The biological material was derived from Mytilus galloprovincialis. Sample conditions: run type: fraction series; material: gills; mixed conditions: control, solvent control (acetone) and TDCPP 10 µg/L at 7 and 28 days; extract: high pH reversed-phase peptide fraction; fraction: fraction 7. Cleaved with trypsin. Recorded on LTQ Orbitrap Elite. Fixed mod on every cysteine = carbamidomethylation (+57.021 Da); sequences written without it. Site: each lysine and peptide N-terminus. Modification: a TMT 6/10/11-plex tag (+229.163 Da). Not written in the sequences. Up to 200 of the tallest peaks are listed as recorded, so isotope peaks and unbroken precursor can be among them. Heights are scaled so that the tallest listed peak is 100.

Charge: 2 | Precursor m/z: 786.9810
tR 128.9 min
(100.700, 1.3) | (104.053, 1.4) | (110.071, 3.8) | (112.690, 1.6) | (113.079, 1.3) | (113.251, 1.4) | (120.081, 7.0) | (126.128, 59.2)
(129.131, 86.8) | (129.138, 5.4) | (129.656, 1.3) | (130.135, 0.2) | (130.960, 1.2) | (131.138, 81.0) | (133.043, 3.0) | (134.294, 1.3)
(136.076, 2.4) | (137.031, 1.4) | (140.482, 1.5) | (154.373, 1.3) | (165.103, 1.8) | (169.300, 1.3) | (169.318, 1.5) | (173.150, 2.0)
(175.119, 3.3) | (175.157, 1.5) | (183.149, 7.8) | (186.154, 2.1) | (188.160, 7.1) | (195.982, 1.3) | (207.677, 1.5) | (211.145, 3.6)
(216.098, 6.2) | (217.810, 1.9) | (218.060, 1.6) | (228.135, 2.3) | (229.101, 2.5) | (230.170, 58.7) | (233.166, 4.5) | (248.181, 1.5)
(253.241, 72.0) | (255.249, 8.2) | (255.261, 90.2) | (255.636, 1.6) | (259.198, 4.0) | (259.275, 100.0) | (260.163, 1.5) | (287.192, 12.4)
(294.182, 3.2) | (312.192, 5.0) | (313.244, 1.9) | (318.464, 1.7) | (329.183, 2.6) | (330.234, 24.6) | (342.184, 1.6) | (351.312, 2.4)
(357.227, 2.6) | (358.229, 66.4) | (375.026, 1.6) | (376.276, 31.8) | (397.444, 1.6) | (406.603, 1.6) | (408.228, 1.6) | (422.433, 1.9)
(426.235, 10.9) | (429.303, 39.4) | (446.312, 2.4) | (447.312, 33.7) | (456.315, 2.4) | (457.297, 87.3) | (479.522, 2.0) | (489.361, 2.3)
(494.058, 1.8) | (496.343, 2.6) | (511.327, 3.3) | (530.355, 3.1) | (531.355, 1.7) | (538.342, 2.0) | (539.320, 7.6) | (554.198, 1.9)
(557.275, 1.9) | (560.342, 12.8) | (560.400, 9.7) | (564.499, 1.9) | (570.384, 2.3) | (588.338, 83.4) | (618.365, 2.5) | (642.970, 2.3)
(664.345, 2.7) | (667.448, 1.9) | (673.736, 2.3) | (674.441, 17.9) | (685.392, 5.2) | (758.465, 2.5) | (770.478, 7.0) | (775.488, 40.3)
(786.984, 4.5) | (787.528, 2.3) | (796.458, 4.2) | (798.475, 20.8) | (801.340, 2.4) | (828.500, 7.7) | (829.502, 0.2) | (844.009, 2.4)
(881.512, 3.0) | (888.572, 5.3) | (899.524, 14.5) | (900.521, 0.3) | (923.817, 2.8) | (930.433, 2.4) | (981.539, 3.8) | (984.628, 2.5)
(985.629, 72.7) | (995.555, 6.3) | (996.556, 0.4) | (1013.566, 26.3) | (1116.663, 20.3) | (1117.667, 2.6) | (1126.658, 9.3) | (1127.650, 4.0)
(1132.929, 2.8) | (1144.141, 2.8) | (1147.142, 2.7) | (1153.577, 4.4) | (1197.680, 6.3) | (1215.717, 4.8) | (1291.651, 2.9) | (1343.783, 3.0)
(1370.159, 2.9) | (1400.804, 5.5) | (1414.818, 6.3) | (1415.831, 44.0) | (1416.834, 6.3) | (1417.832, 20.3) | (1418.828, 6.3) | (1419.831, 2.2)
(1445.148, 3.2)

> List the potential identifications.
GAVMPITNIAK (almost certain, 99%)

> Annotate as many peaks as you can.
ion	m/z
M immonium	104.053
reporter	126.128
reporter	129.131
reporter	129.138
reporter	130.135
reporter	131.138
int. PI-CO	183.149
int. PI	211.145
int. TN	216.098
int. NI	228.135
int. MP	229.101
cleaved tag	230.170
a1	259.198
b1	287.192
int. PIT-H2O	294.182
int. PIT	312.192
int. ITN	329.183
a2	330.234
int. MPI	342.184
b2	358.229
y1	376.276
int. PITN	426.235
a3	429.303
y2	447.312
b3	457.297
int. PITNI	539.320
a4	560.342
y3	560.400
b4	588.338
y4	674.441
b5	685.392
y5-NH3	758.465
a6	770.478
y5	775.488
precursor++	786.984
b6	798.475
b7-H2O	881.512
y6	888.572
b7	899.524
b7 M+1	900.521
y7	985.629
b8-H2O	995.555
b8-H2O M+1	996.556
b8	1013.566
y8	1116.663
y8 M+1	1117.667
b9	1126.658
b10	1197.680

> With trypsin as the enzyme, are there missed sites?
None.

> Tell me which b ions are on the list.
b1, b2, b3, b4, b5, b6, b7, b8, b9 and b10.